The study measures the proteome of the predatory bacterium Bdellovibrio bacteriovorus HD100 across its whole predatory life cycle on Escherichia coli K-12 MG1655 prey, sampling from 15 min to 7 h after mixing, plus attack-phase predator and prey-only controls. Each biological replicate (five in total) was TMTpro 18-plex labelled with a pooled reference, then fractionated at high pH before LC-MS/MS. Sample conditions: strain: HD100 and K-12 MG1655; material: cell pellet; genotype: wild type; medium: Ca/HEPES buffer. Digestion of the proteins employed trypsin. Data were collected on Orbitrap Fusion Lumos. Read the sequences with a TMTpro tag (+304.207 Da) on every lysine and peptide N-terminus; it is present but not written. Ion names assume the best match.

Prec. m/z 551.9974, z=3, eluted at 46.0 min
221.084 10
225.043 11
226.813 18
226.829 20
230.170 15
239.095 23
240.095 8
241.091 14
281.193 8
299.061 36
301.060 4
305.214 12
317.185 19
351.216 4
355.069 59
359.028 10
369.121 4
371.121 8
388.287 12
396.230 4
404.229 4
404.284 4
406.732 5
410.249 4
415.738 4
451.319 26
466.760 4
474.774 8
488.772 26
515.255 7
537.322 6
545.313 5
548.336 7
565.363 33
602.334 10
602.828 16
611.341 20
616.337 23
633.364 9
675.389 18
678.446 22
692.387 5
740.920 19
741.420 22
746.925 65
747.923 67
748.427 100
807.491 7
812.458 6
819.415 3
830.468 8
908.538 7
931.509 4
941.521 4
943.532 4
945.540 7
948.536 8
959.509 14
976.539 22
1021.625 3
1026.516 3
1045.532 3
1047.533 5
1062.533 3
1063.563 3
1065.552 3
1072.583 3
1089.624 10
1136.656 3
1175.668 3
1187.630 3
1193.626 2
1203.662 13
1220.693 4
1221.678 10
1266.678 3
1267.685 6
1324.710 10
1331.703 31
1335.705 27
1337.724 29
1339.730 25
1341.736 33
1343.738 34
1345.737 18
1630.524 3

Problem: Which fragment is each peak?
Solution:
- intact tag, 305.214
- b3++, 317.185
- b5-NH3++, 415.738
- y1, 451.319
- b6++, 488.772
- b7++, 545.313
- y2-NH3, 548.336
- y2, 565.363
- b8++, 602.334
- b3-NH3, 616.337
- b3, 633.364
- y3, 678.446
- y4, 807.491
- b5-NH3, 830.468
- y5, 908.538
- b6-NH3, 959.509
- b6, 976.539
- y6, 1021.625
- b7, 1089.624
- y7, 1136.656
- a8, 1175.668
- b8, 1203.662

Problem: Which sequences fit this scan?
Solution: {"GRDITEINK": "very high, 99%"}

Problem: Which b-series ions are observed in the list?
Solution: b3, b6, b7 and b8.

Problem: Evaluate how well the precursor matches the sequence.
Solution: Expected m/z 551.9975; deviation -0.2 ppm.

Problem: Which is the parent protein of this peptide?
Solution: Probable periplasmic serine endoprotease DegP-like (algY, Q6MJH7), residues 199 to 207.